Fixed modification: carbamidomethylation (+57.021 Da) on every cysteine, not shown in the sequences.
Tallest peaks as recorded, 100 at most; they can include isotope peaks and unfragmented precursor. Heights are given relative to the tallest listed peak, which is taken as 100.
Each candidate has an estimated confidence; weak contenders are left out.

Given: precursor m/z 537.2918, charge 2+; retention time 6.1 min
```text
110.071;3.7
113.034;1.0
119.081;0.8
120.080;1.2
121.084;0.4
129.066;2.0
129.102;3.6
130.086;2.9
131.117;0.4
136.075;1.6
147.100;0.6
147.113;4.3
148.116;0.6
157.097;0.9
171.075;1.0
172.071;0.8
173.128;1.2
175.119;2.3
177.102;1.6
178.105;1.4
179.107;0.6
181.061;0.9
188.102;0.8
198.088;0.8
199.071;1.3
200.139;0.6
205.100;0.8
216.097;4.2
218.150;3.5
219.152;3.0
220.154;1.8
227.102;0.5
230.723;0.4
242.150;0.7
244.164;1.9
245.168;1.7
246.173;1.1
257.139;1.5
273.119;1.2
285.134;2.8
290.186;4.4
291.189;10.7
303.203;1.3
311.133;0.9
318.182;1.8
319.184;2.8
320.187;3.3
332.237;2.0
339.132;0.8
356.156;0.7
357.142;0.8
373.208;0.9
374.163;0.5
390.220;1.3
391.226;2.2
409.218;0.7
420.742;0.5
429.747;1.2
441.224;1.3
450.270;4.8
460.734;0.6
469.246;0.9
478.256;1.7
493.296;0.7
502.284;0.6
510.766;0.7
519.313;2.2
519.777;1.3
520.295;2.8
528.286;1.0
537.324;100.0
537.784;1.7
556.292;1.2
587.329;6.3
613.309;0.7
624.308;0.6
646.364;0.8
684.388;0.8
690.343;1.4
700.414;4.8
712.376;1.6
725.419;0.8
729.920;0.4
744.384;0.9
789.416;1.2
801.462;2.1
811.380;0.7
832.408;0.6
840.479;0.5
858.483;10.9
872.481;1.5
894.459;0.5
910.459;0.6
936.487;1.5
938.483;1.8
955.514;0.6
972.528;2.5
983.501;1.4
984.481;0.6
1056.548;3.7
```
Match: TNGTIHFGVK
Confidence: 0.99
Alternatives: nothing close
Mods: none
Calculated mass: 1072.5665 Da
Precursor mass error: +2.3 ppm
Share of listed intensity explained: 25%
Bond coverage: 8 of 9
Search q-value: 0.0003
Precursor neutral mass: 1072.569 Da
Residues the ladder does not order: G8-V9
Matched peaks:
imm H	110.071
imm F	120.080
y1-H2O	129.102
y1-NH3	130.086
y1	147.113
y1 isotope	148.116
a2	188.102
b2-H2O	198.088
b2-NH3	199.071
b2	216.097
b3	273.119
y3	303.203
b4-H2O	356.156
b4-NH3	357.142
b4	374.163
internal GTIH	409.218
y8-H2O^2+	420.742
y8^2+	429.747
y4	450.270
y9-NH3^2+	478.256
parent-H2O^2+	528.286
y5	587.329
b6	624.308
y6	700.414
y7	801.462
b8-NH3	811.380
y8-H2O	840.479
y8	858.483
y9	972.528
Likely co-fragmented peptide: HFVGM(ox)LPEK [z=2] - b2 285.134, y3 373.208, b4 441.224, y7 789.416, y8 936.487

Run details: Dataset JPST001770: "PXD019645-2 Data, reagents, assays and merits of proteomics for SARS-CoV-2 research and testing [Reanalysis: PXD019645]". Proteins were cut into peptides with trypsin. Spectra from Orbitrap Fusion Lumos.